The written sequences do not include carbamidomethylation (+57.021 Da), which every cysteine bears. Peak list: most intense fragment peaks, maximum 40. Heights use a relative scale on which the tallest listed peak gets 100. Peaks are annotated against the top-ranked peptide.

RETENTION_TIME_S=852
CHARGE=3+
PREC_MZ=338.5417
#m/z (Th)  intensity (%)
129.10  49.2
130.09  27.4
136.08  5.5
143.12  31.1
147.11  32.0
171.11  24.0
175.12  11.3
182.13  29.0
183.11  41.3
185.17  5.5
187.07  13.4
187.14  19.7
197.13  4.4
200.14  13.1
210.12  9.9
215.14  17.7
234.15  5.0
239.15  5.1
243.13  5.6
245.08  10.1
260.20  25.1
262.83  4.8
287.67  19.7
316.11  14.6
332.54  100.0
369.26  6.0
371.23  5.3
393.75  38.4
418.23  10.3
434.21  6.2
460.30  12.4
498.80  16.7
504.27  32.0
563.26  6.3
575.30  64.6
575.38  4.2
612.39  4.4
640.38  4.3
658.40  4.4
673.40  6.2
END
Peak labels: 147.11 (y1), 234.15 (y2), 418.23 (y4), 287.67 (y5^2+), 673.40 (y6), 393.75 (y7^2+), 262.83 (y7^3+), 129.10 (y1-H2O), 130.09 (y1-NH3), 210.12 (b2-H2O), 200.14 (a2), 332.54 (prec-H2O^3+), 369.26 (int. LVR)
Assignment: QVLVRPSSK (99%)
Protein: Small ribosomal subunit protein uS8 (rps15a, P46793)
Location: 24-32
Order taken from the database: Q1-V2, P6-S7

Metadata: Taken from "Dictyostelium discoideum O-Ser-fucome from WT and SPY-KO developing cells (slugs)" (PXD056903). The sample was taken from Dictyostelium discoideum. Anti-FOS antibody bead immunoprecipitation from CHAPS lysate, elution with methylfucoside in urea, reduction, alkylation, LysC/trypsin digestion, C18 cleanup; nanoLC 75 min gradient, Q Exactive Plus, stepped HCD, top 20. Sample conditions: strain: AX3; genotype: wild type; treatment: immunoprecipitation with anti-O-Ser-fucose antibody; extract: anti-FOS immunoprecipitate. Enzymatic digestion was performed using trypsin. Spectra from Q Exactive Plus, fragmentation method HCD.